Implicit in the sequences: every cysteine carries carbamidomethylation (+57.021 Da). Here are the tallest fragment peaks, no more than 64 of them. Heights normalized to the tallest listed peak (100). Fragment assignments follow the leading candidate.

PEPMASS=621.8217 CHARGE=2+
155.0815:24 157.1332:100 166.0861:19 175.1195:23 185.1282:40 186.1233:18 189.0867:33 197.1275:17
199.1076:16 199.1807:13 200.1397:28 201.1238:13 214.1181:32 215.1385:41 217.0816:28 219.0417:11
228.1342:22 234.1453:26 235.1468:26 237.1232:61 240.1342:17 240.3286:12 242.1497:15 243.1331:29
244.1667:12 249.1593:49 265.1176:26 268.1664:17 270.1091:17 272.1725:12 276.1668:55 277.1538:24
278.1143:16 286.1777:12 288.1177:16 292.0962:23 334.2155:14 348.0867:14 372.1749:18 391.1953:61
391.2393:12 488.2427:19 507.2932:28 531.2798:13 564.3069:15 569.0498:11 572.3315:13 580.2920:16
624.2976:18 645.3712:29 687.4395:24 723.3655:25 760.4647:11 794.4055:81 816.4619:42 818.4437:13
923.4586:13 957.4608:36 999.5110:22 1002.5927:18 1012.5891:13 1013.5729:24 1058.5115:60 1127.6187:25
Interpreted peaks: 624.30 (y5); 723.37 (y6); 794.41 (y7); 957.46 (y8); 1058.51 (y9); 185.13 (b2); 286.18 (b3); 268.17 (b3-18); 157.13 (a2)
Proposed sequence: AITYAVNFSEK, 98%
Precursor error: -0.3 ppm
Intensity explained: 24%
Cleavages seen: 5 of 10
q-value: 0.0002
Protein: Universal stress protein Aq_178 (aq_178, O66565)
Protein positions: 17-27
Protein's organism: Aquifex aeolicus
Order taken from the database: A1-I2, N7-K11

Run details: Organism: Aquifex aeolicus. Experimental condition: strain: VF5; material: cells; medium: SME mineral medium with thiosulfate under H2/CO2; time: late exponential phase; extract: total protein extract (5% SDS), S-Trap digestion. Digestion was done with trypsin. Data were collected with HCD fragmentation on Q Exactive.